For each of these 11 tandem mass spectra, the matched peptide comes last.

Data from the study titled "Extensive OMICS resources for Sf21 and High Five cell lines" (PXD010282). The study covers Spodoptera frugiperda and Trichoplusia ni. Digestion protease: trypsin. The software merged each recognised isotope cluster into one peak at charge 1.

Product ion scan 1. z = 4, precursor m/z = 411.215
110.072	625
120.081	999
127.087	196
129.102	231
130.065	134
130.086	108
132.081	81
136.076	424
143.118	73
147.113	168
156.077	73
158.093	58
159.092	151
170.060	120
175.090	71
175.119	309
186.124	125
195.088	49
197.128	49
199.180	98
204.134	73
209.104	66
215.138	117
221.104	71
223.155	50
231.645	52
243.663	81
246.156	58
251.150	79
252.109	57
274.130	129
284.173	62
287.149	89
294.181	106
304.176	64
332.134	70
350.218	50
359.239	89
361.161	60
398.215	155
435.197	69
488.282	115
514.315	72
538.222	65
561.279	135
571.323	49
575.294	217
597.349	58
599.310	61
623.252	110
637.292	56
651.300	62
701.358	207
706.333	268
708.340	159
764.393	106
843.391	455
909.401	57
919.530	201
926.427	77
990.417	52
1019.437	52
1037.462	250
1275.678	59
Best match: LIAHAEEVAFYGGHK [fairly high, 90%]
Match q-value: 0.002
Precursor neutral mass: 1640.831 Da
Order not shown by the fragments: L1-E7, V8-A9
Peak annotations: immonium H = 110.072, immonium F = 120.081, y1-H2O = 129.102, y1-NH3 = 130.086, immonium Y = 136.076, y1 = 147.113, a2 = 199.180, int. GGH = 252.109, y2 = 284.173, y4 = 398.215, y5 = 561.279, y6 = 708.340, b7 = 764.393

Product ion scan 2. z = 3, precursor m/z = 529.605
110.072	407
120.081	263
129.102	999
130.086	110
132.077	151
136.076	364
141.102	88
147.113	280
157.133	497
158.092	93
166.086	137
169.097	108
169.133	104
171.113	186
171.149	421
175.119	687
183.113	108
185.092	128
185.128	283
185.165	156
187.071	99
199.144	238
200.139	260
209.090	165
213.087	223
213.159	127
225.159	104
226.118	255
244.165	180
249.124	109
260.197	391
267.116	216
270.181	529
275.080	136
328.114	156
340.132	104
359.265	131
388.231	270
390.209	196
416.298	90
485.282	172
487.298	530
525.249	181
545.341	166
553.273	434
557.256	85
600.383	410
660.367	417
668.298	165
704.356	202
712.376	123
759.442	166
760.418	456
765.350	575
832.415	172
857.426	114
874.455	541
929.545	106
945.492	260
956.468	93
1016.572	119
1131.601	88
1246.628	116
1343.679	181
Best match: DKPDDSGLVDELKR [high, 98%]
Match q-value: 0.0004
Precursor neutral mass: 1585.793 Da
Order not shown by the fragments: D1-K2, G7-L8, L12-K13
Peak annotations: y1-NH3 = 158.092, y1 = 175.119, y3-NH3 2+ = 200.139, b2-H2O = 226.118, y3 = 416.298, y4 = 545.341, y5 = 660.367, y6 = 759.442, y8 = 929.545, y9 = 1016.572, y10 = 1131.601, y11 = 1246.628, y12 = 1343.679

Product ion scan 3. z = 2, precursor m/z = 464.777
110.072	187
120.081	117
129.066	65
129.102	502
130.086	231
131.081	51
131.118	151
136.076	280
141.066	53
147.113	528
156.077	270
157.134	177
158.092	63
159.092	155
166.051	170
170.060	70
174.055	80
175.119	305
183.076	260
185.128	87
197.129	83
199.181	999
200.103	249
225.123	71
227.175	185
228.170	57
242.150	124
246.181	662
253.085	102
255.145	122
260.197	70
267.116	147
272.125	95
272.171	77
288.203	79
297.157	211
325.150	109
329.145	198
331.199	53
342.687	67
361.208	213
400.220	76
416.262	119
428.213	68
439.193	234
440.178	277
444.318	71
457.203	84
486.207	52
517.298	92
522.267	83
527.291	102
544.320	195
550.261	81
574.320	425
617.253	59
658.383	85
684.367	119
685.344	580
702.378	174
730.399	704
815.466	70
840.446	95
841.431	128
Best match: LLQGGVDVK [high, 99%]
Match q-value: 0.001
Precursor neutral mass: 927.539 Da
Order not shown by the fragments: G5-V6
Peak annotations: y1-H2O = 129.102, y1-NH3 = 130.086, y1 = 147.113, a2 = 199.181, b2 = 227.175, y2-H2O = 228.170, y2 = 246.181, int. GVD = 272.125, int. GGVD = 329.145, y7-H2O 2+ = 342.687, y3 = 361.208, y5 = 517.298, y6 = 574.320, y7-H2O = 684.367, y7 = 702.378, y8 = 815.466

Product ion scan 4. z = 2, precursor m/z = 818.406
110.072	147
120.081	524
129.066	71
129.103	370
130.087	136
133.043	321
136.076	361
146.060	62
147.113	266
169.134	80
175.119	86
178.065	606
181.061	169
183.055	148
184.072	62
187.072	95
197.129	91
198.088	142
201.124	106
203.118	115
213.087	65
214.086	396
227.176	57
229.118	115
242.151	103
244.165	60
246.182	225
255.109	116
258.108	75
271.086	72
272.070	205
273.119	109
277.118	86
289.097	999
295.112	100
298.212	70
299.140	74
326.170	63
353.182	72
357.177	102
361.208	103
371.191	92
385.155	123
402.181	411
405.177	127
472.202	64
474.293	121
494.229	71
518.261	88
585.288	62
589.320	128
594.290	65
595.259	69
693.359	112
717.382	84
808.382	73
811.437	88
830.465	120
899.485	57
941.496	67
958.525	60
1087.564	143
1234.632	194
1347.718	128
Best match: C(cam)QLFEQLQDLDVK [high, 99%]
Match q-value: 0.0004
Precursor neutral mass: 1634.797 Da
Order not shown by the fragments: C1-Q2
Peak annotations: immonium F = 120.081, y1-H2O = 129.103, y1-NH3 = 130.087, a1 = 133.043, y1 = 147.113, int. DL-CO = 201.124, int. DL = 229.118, int. QL = 242.151, y2 = 246.182, int. EQ = 258.108, b2-H2O = 271.086, b2-NH3 = 272.070, int. FE = 277.118, b2 = 289.097, int. EQL-H2O = 353.182, int. LQD = 357.177, y3 = 361.208, int. EQL = 371.191, b3-NH3 = 385.155, b3 = 402.181, int. FEQ = 405.177, int. QDLD = 472.202, y4 = 474.293, int. QLFE = 518.261, y5 = 589.320, y6 = 717.382, y7 = 830.465, y8-NH3 = 941.496, y8 = 958.525, y9 = 1087.564, y10 = 1234.632, y11 = 1347.718

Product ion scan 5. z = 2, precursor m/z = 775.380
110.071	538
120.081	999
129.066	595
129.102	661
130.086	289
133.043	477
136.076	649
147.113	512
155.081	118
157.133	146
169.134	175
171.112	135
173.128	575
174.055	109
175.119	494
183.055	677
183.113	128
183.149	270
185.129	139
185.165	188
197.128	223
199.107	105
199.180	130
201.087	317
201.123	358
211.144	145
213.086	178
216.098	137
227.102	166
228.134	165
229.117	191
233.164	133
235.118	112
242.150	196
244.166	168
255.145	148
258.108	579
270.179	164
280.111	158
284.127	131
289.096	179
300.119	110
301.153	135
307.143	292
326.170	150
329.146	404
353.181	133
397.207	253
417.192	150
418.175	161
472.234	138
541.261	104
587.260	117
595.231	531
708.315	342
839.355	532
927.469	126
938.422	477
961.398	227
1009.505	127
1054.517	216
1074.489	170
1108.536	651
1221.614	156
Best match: GAEALGLVMLC(cam)QC(cam)K [high, 99%]
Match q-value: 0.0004
Precursor neutral mass: 1548.745 Da
Order not shown by the fragments: G1-A2, G6-L7, C11-Q12
Peak annotations: b2 = 129.066, y1-H2O = 129.102, y1-NH3 = 130.086, immonium C(cam) = 133.043, y1 = 147.113, int. ALG = 242.150, b3 = 258.108, int. GLV = 270.179, a4 = 301.153, y2 = 307.143, b4 = 329.146, y3-H2O = 417.192, y3-NH3 = 418.175, y4 = 595.231, y5 = 708.315, y6 = 839.355, y7 = 938.422, y9 = 1108.536, y10 = 1221.614

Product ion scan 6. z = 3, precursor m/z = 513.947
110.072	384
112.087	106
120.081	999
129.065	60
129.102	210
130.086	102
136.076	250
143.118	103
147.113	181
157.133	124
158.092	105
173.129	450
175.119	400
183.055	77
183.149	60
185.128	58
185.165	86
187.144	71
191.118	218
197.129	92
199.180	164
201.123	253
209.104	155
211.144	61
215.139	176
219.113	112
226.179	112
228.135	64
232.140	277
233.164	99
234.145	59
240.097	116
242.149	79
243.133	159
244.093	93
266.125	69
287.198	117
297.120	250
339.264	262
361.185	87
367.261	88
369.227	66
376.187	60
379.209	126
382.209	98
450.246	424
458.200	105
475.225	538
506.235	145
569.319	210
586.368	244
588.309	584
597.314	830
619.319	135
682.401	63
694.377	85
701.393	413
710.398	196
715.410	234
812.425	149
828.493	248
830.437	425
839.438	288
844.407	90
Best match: HAGLAFIELINEGR [high, 99%]
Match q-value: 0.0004
Precursor neutral mass: 1538.819 Da
Order not shown by the fragments: H1-A2
Peak annotations: immonium H = 110.072, immonium R-NH3 = 112.087, immonium F = 120.081, int. AG = 129.065, int. LA-CO = 157.133, y1-NH3 = 158.092, y1 = 175.119, int. LA = 185.128, int. AF-CO = 191.118, b2 = 209.104, int. IE-CO = 215.139, int. AF = 219.113, int. IN = 228.135, y2 = 232.140, int. AGL = 242.149, int. IE = 243.133, int. NE = 244.093, b3 = 266.125, y3 = 361.185, b4 = 379.209, b5 = 450.246, y4-NH3 = 458.200, y4 = 475.225, a6 = 569.319, y5 = 588.309, b6 = 597.314, a7 = 682.401, y6 = 701.393, b7 = 710.398, y7-H2O = 812.425, y7 = 830.437, b8 = 839.438

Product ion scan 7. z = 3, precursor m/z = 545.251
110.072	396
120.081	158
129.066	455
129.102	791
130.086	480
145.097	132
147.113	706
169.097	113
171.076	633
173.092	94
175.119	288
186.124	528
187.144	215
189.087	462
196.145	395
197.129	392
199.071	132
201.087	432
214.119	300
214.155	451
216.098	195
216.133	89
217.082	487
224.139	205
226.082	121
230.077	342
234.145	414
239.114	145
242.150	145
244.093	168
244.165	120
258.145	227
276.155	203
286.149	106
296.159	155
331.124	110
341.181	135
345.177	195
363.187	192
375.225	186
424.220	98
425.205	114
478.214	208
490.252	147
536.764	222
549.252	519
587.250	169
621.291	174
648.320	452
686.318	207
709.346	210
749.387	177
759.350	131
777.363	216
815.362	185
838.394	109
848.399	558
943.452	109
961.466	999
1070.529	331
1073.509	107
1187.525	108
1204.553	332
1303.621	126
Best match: TDNVNEPDKMDVEK [high, 99%]
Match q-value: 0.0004
Protein's organism: Spodoptera frugiperda
Precursor neutral mass: 1632.731 Da
Order not shown by the fragments: T1-D2, N5-E6, P7-D8
Peak annotations: y1-H2O = 129.102, y1-NH3 = 130.086, y1 = 147.113, a2 = 189.087, b2-H2O = 199.071, b2 = 217.082, y2-H2O = 258.145, y2 = 276.155, b3 = 331.124, int. PDK = 341.181, y3 = 375.225, y4 = 490.252, int. PDKMD = 587.250, y5 = 621.291, int. PDKMDV = 686.318, y6 = 749.387, y8-H2O = 943.452, y8 = 961.466, y10-NH3 = 1187.525, y10 = 1204.553, y11 = 1303.621

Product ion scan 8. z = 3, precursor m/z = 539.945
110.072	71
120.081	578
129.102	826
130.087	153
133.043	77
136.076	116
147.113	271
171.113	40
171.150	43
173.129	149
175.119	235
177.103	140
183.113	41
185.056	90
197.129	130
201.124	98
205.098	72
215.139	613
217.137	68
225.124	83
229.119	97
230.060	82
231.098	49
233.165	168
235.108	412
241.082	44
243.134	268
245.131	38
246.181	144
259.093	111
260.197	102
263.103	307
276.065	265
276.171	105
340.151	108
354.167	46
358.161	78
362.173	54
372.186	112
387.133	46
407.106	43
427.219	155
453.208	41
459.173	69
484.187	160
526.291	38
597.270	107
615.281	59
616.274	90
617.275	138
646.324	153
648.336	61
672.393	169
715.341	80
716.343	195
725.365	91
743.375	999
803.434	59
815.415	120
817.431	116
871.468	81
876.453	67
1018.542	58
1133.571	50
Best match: LEELDFKPPC(cam)EIK [high, 99%]
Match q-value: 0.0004
Precursor neutral mass: 1616.813 Da
Order not shown by the fragments: L1-E2, E3-L4, P9-E11
Peak annotations: immonium F = 120.081, y1-H2O = 129.102, y1-NH3 = 130.087, immonium C(cam) = 133.043, y1 = 147.113, a2 = 215.139, b2-H2O = 225.124, b2 = 243.134, y2 = 260.197, int. ELD-H2O = 340.151, b3-H2O = 354.167, int. ELD = 358.161, int. PC(cam)E = 387.133, int. PPC(cam)E = 484.187, int. PPC(cam)EI = 597.270, y5 = 646.324, y6-H2O = 725.365, y6 = 743.375, y7 = 871.468, y8 = 1018.542, y9 = 1133.571

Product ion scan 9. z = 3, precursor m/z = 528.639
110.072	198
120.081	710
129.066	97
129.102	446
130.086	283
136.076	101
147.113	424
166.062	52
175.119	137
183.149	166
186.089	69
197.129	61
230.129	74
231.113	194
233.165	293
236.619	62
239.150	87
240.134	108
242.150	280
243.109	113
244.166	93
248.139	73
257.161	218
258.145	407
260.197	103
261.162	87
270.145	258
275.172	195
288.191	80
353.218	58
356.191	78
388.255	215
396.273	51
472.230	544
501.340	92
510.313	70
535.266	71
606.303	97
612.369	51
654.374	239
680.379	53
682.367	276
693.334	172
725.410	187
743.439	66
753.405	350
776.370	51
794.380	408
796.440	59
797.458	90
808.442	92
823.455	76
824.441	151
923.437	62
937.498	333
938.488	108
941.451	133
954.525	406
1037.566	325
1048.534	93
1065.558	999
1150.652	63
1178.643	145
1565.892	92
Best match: QFGRPLAANQIIQK [fairly high, 90%]
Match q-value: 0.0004
Precursor neutral mass: 1582.895 Da
Order not shown by the fragments: Q1-A8, N9-Q10
Peak annotations: immonium F = 120.081, y1-H2O = 129.102, y1-NH3 = 130.086, y1 = 147.113, int. AN = 186.089, b4-NH3 2+ = 236.619, int. QI = 242.150, int. NQ = 243.109, a2 = 248.139, y2-H2O = 257.161, y2-NH3 = 258.145, y2 = 275.172, int. PLAA = 353.218, int. NQI = 356.191, y3 = 388.255, b4-NH3 = 472.230, y4 = 501.340, y5-NH3 = 612.369, b6-NH3 = 682.367, y6 = 743.439, b7-NH3 = 753.405, y7-NH3 = 797.458, b8-H2O = 823.455, b8-NH3 = 824.441, b9-H2O = 937.498, b9-NH3 = 938.488, b10-H2O = 1065.558, b11-H2O = 1178.643

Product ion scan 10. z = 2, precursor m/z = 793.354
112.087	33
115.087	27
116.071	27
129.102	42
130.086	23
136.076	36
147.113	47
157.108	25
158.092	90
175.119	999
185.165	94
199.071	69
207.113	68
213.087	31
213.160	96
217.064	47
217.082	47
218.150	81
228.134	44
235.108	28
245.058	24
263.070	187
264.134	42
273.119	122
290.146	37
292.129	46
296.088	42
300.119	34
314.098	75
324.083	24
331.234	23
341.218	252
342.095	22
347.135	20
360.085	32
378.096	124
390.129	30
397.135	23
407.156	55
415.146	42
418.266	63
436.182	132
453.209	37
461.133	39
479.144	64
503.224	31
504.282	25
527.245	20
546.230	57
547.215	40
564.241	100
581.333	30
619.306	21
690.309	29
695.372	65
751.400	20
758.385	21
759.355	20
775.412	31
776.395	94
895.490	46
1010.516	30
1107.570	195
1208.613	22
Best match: M(ox)DDTPDSINYSIAK [high, 99%]
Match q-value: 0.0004
Precursor neutral mass: 1584.693 Da
Order not shown by the fragments: M1-D2, S7-I8
Peak annotations: y1-H2O = 129.102, y1-NH3 = 130.086, immonium Y = 136.076, y1 = 147.113, b2-CH4SO = 199.071, y2 = 218.150, b2-H2O = 245.058, b2 = 263.070, int. PDS = 300.119, b3-CH4SO = 314.098, y3 = 331.234, b3-H2O = 360.085, b3 = 378.096, b4-CH4SO = 415.146, y4 = 418.266, b4-H2O = 461.133, b4 = 479.144, int. PDSIN = 527.245, y5 = 581.333, int. PDSINY = 690.309, y6 = 695.372, y8 = 895.490, y9 = 1010.516, y10 = 1107.570, y11 = 1208.613

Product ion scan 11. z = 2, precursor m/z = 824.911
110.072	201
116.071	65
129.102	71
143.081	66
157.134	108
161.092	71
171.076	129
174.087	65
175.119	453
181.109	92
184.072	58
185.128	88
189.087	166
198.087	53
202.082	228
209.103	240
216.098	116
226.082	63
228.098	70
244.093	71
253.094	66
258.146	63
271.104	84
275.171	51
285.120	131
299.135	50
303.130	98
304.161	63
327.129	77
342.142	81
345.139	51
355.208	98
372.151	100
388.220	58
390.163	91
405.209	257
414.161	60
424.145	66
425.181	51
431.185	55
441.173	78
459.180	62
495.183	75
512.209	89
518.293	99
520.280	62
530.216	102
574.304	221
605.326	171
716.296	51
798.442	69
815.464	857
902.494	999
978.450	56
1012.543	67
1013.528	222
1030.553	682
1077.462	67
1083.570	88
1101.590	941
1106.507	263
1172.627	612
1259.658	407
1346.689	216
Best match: STNSSAAQSPLSLTER [high, 99%]
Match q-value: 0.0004
Precursor neutral mass: 1647.807 Da
Order not shown by the fragments: S1-T2, P10-L11
Peak annotations: int. AA = 143.081, a2 = 161.092, b2-H2O = 171.076, int. NS-CO = 174.087, y1 = 175.119, int. NS-H2O = 184.072, b2 = 189.087, int. TN-H2O = 198.087, int. NS = 202.082, int. TN = 216.098, b3-H2O = 285.120, b3 = 303.130, y2 = 304.161, b4-H2O = 372.151, b4 = 390.163, y3 = 405.209, b5-H2O = 459.180, y4 = 518.293, b6-H2O = 530.216, y5 = 605.326, y7-NH3 = 798.442, y7 = 815.464, y8 = 902.494, y9-H2O = 1012.543, y9-NH3 = 1013.528, y9 = 1030.553, y10-H2O = 1083.570, y10 = 1101.590, y11 = 1172.627, y12 = 1259.658, y13 = 1346.689